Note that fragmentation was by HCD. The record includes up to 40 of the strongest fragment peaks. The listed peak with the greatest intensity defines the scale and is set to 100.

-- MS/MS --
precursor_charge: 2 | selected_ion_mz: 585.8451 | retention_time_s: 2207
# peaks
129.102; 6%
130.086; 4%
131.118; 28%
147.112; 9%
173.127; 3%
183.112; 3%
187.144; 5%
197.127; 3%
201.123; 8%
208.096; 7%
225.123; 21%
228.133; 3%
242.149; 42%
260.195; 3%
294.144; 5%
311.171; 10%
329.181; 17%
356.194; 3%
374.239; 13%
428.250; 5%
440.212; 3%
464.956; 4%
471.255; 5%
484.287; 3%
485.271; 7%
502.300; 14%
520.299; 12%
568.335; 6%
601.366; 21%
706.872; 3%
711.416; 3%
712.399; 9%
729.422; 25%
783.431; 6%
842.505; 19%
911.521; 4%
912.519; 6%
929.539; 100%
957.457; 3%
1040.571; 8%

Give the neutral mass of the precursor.
Using (m/z − 1.00728) × 2, the mass is 1169.676 Da.

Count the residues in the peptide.
A total of 10 residues.

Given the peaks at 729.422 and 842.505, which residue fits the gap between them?
Between the peaks lies a gap of 113.083, matching leucine or isoleucine (L/I), for which the residue mass is 113.084.

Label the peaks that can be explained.
129.102  y1-H2O
130.086  y1-NH3
147.112  y1
173.127  int(SL-CO)
183.112  int(SL-H2O)
201.123  int(SL)
225.123  b2-NH3
228.133  int(QV)
242.149  b2
260.195  y2
311.171  b3-H2O
329.181  b3
356.194  int(QVQ)
374.239  y3
428.250  int(SLQV)
484.287  y4-H2O
485.271  y4-NH3
502.300  y4
520.299  y9-H2O++
601.366  y5
712.399  y6-NH3
729.422  y6
842.505  y7
911.521  y8-H2O
912.519  y8-NH3
929.539  y8
1040.571  y9-NH3

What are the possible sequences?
{"LQSLQVQNIK": 0.99}

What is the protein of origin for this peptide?
C-type lectin domain family 1 member A (CLEC1A, Q8NC01), residues 100 to 109.

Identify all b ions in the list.
b2 and b3.

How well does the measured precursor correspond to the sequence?
The theoretical value, m/z 585.8457, yields a relative error of -1.0 ppm.